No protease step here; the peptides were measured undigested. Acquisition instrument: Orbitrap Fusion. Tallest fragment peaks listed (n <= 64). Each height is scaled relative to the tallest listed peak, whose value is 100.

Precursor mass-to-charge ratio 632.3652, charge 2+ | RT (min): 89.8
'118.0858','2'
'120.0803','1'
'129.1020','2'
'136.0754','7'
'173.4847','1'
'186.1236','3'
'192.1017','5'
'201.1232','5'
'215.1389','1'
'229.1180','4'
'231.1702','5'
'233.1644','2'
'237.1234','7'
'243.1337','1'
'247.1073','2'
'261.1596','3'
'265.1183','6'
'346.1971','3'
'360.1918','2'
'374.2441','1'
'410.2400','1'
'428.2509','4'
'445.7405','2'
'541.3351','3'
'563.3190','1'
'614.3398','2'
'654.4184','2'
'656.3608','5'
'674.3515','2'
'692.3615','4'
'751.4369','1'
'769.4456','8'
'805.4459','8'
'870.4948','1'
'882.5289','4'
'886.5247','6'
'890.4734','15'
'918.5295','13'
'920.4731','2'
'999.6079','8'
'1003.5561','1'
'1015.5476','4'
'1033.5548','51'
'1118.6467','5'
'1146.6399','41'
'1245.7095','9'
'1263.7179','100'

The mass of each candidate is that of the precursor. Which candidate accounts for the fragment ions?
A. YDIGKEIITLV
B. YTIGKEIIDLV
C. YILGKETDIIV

(B)
Number of matched b and y ions: 4 for A, 12 for B and 6 for C.

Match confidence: firm, 99%
Labelled peaks: 118.0858: y1; 136.0754: immonium Y; 186.1236: internal-GK; 201.1232: internal-ID-CO; 215.1389: internal-TI; 229.1180: internal-ID; 231.1702: y2; 237.1234: a2; 243.1337: internal-EI; 247.1073: b2-H2O; 265.1183: b2; 346.1971: y3; 360.1918: b3-H2O; 428.2509: internal-IGKE; 563.3190: b5; 674.3515: b6-H2O; 692.3615: b6; 805.4459: b7; 886.5247: y8; 918.5295: b8; 999.6079: y9; 1015.5476: b9-H2O; 1033.5548: b9; 1118.6467: a10; 1146.6399: b10; 1263.7179: precursor